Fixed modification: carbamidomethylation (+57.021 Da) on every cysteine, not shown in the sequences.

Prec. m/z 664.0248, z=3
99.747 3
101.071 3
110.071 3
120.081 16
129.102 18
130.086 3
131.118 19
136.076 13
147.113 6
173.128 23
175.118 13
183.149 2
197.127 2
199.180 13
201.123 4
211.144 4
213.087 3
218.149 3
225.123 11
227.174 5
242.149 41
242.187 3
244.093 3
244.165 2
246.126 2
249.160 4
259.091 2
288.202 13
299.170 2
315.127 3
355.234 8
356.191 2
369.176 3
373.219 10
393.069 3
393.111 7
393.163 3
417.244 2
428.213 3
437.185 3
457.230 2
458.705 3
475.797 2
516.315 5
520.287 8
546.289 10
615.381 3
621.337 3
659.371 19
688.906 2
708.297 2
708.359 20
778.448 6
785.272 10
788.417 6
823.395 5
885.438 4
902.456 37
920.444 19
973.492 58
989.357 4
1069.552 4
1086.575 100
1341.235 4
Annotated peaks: 175.118 = y1; 373.219 = y3; 520.287 = y4; 621.337 = y5; 708.359 = y6; 823.395 = y7; 920.444 = y8; 227.174 = b2; 356.191 = y3-NH3; 199.180 = a2; 120.081 = F immonium; 136.076 = Y immonium
Possible identities:
- IILKPIYDNPDSTFPTR - 99%
Modified residues: none; Chemical formula: C92H144N22O27; Mass error: -2.3 ppm; Explained intensity: 20%; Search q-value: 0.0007; Residues whose order the peaks leave open: L3-N9, P15-T16
Probably co-isolated: LQLANEIEEIR, charge 2, m/z 664.36; its peaks: 242.149 = b2; 288.202 = y2; 355.234 = b3; 417.244 = y3; 546.289 = y4; 659.371 = y5; 788.417 = y6; 902.456 = y7; 973.492 = y8; 1086.575 = y9

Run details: Organism(s): Schistosoma mansoni. Recorded for this sample: material: esophageal fragment of adult worm; time: adult, 45 days after mouse infection. Cleaved with trypsin. Instrument of acquisition: Q Exactive HF.